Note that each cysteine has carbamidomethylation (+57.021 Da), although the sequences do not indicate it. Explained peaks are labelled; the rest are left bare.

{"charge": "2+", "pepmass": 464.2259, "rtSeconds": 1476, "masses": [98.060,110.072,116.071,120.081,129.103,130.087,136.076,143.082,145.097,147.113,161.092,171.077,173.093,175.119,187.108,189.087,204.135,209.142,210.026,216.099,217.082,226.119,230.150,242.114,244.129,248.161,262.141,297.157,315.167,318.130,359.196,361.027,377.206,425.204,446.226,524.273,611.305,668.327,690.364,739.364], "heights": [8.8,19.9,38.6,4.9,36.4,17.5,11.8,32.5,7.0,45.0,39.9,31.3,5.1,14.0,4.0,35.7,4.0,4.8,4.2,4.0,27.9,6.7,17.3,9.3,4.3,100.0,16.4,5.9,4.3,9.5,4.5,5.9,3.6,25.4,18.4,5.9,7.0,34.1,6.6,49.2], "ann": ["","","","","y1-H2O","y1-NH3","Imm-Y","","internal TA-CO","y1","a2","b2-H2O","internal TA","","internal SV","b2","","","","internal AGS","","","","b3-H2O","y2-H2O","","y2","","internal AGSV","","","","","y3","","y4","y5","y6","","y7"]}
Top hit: STAGSVYDK
Conf.: 0.99
Next best: nothing close
Modified residues: none | Intensity explained: 54% | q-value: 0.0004

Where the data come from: The sample comes from Bombyx mori. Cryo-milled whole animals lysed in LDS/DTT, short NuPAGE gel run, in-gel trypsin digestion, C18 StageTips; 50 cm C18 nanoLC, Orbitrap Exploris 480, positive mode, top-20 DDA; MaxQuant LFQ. The sample: material: whole animal; time: pupa, day 3 post-pupation; stage: pupa. enzyme=trypsin. The peptide ions were fragmented by HCD; the mass spectrometer was Orbitrap Exploris 480.